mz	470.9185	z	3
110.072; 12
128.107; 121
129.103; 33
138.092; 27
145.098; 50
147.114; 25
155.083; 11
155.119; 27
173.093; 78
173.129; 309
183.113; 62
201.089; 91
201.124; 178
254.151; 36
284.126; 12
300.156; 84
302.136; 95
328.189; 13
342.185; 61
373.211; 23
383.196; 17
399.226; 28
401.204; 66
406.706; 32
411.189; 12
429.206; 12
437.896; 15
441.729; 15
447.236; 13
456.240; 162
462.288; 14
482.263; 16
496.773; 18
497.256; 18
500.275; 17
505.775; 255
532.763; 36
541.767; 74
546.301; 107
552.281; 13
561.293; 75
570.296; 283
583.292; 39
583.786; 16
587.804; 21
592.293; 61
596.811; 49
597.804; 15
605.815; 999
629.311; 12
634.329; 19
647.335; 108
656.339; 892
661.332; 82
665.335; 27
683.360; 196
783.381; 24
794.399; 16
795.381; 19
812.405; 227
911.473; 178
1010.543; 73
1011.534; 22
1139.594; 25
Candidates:
#1 VTAEVVEHGRGEK | very strong, 99%
Calculated monoisotopic mass: 1409.7263 Da; Precursor error: +5.2 ppm; Share of listed intensity explained: 88%; Backbone bonds with an ion: 9 of 12; Protein match: Large ribosomal subunit protein bL21 (rplU, Q72DK2); Position in protein: 58-70; Precursor neutral mass: 1409.734 Da; Residues the ladder does not order: G9-E12
Peak annotations: y1 (147.114) | y5 (546.301) | y6 (683.360) | y6^2+ (342.185) | y7 (812.405) | y7^2+ (406.706) | y8 (911.473) | y8^2+ (456.240) | y9 (1010.543) | y9^2+ (505.775) | y10 (1139.594) | y10^2+ (570.296) | y11^2+ (605.815) | y12^2+ (656.339) | y12^3+ (437.896) | b2 (201.124) | b4 (401.204) | b5 (500.275) | y1-H2O (129.103) | y7-H2O (794.399) | y7-NH3 (795.381) | y8-H2O^2+ (447.236) | y9-H2O^2+ (496.773) | y10-H2O^2+ (561.293) | y11-H2O^2+ (596.811) | y12-H2O^2+ (647.335) | b2-H2O (183.113) | b3-H2O (254.151) | b4-H2O (383.196) | b5-H2O (482.263) | a2 (173.129) | a4 (373.211) | internal TA-CO (145.098) | internal TA-H2O (155.083) | internal TA (173.093) | internal AE (201.089) | internal TAE-H2O (284.126) | internal AEV (300.156) | internal TAE (302.136) | internal EVV (328.189) | internal AEVV (399.226) | Imm-H (110.072)

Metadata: The study's record names Nitratidesulfovibrio vulgaris str. Hildenborough and Methanococcus maripaludis S2. Recorded for this sample: material: whole cells; medium: CCMA medium, anaerobic, 37 °C; time: stationary phase. The proteins were cleaved with trypsin. Instrument: Orbitrap Exploris 480, HCD.